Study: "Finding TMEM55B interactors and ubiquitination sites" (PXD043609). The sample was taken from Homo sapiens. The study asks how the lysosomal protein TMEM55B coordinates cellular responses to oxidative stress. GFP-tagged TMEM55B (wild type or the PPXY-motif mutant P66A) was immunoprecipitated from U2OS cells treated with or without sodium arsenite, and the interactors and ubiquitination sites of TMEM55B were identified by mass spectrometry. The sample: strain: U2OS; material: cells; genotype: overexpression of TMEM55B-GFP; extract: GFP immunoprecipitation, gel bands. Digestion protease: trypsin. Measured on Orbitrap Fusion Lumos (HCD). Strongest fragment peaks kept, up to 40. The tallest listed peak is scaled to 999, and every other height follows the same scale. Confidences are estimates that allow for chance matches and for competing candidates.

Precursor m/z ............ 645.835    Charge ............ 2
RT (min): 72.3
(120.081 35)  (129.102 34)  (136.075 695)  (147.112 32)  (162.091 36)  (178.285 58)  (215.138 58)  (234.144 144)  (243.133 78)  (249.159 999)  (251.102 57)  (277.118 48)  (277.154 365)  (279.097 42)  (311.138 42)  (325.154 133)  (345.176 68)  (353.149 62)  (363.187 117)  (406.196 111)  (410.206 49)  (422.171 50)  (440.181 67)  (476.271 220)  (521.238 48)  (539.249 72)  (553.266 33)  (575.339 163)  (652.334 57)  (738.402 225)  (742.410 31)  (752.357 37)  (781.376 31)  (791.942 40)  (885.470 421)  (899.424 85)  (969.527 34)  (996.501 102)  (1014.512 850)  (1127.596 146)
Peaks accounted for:
147.112	y1
234.144	y2
363.187	y3
476.271	y4
575.339	y5
738.402	y6
885.470	y7
1014.512	y8
1127.596	y9
277.154	b2
406.196	b3
553.266	b4
129.102	y1-18
345.176	y3-18
996.501	y8-18
249.159	a2
215.138	int(LE-28)
243.133	int(LE)
277.118	int(EF)
311.138	int(FY)
410.206	int(FYV)
422.171	int(EFY-18)
440.181	int(EFY)
539.249	int(EFYV)
120.081	imm. F
136.075	imm. Y
Possible identities: {"YLEFYVLESK": "99%"}
Modified residues: none
Formula: C63H91N11O18
Calculated monoisotopic mass: 1289.6544 Da
Cleavages seen: 9 of 9
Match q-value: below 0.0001
Protein match: Sorting nexin-14 (SNX14, Q9Y5W7)
Protein's organism: Homo sapiens
Order not shown by the fragments: none